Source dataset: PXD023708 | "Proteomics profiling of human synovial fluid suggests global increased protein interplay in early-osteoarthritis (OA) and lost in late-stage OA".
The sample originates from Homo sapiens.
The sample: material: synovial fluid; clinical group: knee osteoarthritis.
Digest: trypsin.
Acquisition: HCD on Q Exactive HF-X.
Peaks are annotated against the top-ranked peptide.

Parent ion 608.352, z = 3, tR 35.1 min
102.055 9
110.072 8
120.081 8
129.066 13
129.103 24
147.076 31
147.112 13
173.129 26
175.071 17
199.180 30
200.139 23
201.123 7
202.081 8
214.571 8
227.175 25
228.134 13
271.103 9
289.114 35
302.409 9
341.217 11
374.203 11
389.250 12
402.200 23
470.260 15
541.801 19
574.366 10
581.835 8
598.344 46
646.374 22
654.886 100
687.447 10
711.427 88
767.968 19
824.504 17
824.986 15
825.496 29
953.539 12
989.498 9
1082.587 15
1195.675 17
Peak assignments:
mz,ion
147.112,y1 +K
389.250,y3 +NK
574.366,y4 +K[Carbamidomethyl]
687.447,y5 +L
824.504,y6 +H
1082.587,y8 +EE
541.801,y8++
1195.675,y9 +L
598.344,y9++
654.886,y10++ +I
711.427,y11++ +I
767.968,y12++ +L
824.986,y13++ +N
175.071,b2 +SS
289.114,b3 +N
402.200,b4 +L
129.103,y1-H2O
646.374,y10-NH3++
271.103,b3-H2O
147.076,a2
374.203,a4
199.180,int LI-CO
200.139,int NL-CO
202.081,int SN
227.175,int LI
228.134,int NL
341.217,int NLI
102.055,immonium E
110.072,immonium H
Match: SSNLIILEEHLK[Carbamidomethyl]NKK
Estimated probability: 0.85
Next best: n/a
Chemical formula: C80H139N23O25
Intensity explained: 83%
Cleavages seen: 11 of 14
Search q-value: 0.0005
Species: Homo sapiens
Measured neutral mass: 1822.034 Da